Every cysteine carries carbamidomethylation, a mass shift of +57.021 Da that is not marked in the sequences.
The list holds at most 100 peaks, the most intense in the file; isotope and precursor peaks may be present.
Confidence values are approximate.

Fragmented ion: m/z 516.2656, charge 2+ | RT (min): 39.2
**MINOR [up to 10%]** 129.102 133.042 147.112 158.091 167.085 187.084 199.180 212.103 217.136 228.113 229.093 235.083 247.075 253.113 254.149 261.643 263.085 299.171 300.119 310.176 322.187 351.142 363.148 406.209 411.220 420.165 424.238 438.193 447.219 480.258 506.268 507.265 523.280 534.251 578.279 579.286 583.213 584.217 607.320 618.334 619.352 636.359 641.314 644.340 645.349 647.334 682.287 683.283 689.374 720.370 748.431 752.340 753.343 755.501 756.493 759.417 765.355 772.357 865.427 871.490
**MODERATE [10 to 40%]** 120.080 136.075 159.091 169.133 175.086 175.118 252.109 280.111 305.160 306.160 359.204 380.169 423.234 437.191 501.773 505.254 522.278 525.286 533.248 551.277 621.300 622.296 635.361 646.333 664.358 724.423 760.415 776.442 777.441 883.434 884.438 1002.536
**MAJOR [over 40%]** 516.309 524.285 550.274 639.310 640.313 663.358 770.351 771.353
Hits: {"CFSLLTYK": 0.90}
Share of listed intensity explained: 9%
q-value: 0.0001
Protein: ATP-binding cassette sub-family A member 6 (Abca6, Q8K441)
Residues: 1547-1554
Stretches of unproven order: S3-L5
Annotation: 147.112 y1 +K, 310.176 y2 +Y, 411.220 y3 +T, 724.423 y6 +SLL, 871.490 y7 +F, 621.300 b5, 129.102 y1-H2O, 254.149 y4-NH3²⁺, 133.042 a1, 280.111 a2, 507.265 precursor-H2O²⁺, 120.080 immonium F, 136.075 immonium Y

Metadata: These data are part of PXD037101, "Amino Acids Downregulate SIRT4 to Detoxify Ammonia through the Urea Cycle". In terms of species, the sample is from Mus musculus. The study asks how amino acids regulate ammonia removal and shows that SIRT4 removes lysine carbamylation from ornithine transcarbamylase (OTC K307) to inactivate it. These two runs are carbamyl-lysine-enriched peptide analyses of mouse liver, used to screen for carbamylated proteins. The enzyme used for digestion was trypsin. Fragmentation: HCD; instrument: Orbitrap Fusion Lumos.